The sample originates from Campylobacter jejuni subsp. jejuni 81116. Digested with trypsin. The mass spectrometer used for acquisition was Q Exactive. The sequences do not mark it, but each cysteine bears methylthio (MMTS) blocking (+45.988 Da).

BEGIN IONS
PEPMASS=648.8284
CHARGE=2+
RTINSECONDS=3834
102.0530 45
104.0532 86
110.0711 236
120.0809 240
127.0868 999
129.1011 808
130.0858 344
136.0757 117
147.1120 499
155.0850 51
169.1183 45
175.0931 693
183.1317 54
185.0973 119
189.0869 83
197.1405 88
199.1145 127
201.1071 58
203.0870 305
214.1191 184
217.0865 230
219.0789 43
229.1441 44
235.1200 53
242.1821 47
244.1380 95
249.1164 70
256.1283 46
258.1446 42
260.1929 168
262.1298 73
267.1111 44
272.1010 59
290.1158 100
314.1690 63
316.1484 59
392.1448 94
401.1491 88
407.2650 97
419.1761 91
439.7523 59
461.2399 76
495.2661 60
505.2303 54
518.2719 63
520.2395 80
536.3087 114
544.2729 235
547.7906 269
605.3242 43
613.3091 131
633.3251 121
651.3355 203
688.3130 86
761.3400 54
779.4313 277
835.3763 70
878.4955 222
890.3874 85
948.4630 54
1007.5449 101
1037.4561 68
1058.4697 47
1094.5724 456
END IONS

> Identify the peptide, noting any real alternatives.
AMSEVKDEFLK
Conf.: 99%
Other contenders: n/a

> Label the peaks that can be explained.
ion	m/z
y1-H2O	129.10
a2	175.09
y1	147.11
y9	1094.57
y1-NH3	130.09
b2	203.09
y6	779.43
y9^2+	547.79
imm. F	120.08
y7	878.50
y5	651.34
y2	260.19
y10^2+	613.31
y5-H2O	633.33
y4	536.31
y8	1007.54
b3	290.12
y3	407.27
int(DEF)	392.14
b4-H2O	401.15
imm. M	104.05
b8	890.39
int(KDEF)	520.24
b9	1037.46
y8-H2O^2+	495.27
int(SEV)	316.15
y7^2+	439.75
b3-H2O	272.10
b7	761.34
int(DEFL)	505.23
int(MS)	219.08

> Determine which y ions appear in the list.
y1, y2, y3, y4, y5, y6, y7, y8, y9 and y10.

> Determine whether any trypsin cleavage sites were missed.
missed=1; after K6.

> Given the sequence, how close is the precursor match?
The theoretical value, m/z 648.8288, yields a relative error of -0.7 ppm.

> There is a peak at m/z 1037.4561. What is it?
The signal at m/z 1037.4561 is annotated b9: the first 9 residues (AMSEVKDEF), charge 1+.